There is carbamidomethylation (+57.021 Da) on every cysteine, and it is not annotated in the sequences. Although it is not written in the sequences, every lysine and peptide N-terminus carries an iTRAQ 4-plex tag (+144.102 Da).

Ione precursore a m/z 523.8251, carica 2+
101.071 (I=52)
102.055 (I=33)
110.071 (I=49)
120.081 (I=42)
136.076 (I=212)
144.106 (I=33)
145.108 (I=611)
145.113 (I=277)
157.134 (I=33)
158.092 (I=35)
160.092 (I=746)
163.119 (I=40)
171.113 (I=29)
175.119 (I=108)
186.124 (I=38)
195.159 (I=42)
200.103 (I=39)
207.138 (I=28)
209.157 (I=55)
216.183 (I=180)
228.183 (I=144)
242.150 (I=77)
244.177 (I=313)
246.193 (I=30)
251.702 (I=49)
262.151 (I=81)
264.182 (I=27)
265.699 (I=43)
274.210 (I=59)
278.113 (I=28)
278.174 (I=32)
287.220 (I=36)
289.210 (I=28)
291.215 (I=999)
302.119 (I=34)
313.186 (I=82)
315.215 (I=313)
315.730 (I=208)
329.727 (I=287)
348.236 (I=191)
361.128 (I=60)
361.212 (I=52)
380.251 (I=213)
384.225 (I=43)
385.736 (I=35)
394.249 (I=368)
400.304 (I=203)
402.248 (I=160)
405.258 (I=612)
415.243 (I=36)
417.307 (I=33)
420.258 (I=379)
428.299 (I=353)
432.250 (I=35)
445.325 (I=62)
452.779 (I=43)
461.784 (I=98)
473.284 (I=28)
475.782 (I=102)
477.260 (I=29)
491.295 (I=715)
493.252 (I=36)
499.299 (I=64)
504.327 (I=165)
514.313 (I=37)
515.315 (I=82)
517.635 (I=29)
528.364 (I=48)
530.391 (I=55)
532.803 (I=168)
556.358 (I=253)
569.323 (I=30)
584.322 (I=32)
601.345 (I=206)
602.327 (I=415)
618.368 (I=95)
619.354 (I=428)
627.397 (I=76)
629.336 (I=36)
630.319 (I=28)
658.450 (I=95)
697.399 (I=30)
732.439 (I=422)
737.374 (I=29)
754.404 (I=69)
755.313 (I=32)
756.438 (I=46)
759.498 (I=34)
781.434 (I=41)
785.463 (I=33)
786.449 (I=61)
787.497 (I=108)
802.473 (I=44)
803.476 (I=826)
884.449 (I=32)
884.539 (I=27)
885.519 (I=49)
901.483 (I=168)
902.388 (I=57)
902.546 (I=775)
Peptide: VALQAEK (almost certain)
PTMs: only the fixed ones
Share of listed intensity explained: 51%
Bond coverage: 6 of 6
Order not fixed by the main ion series: none
Matched peaks: 291.22 y1+ | 420.26 y2+ | 491.30 y3+ | 619.35 y4+ | 732.44 y5+ | 803.48 y6+ | 244.18 b1+ | 315.22 b2+ | 428.30 b3+ | 556.36 b4+ | 627.40 b5+ | 756.44 b6+ | 402.25 y2-H2O+ | 473.28 y3-H2O+ | 601.35 y4-H2O+ | 602.33 y4-NH3+ | 785.46 y6-H2O+ | 786.45 y6-NH3+ | 216.18 a1+ | 287.22 a2+ | 400.30 a3+ | 528.36 a4+ | 515.32 parent-NH3++ | 200.10 internal-QA | 242.15 internal-LQ | 313.19 internal-ALQ | 384.23 internal-ALQA | 101.07 immonium Q | 102.06 immonium E | 145.11 intact tag

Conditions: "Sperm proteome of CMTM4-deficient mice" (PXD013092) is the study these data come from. The sample derives from Mus musculus. Experimental condition: material: sperm; itraq mix: Cmtm4 knockout and wild type. The peptides result from digestion with trypsin. The instrument was Q Exactive.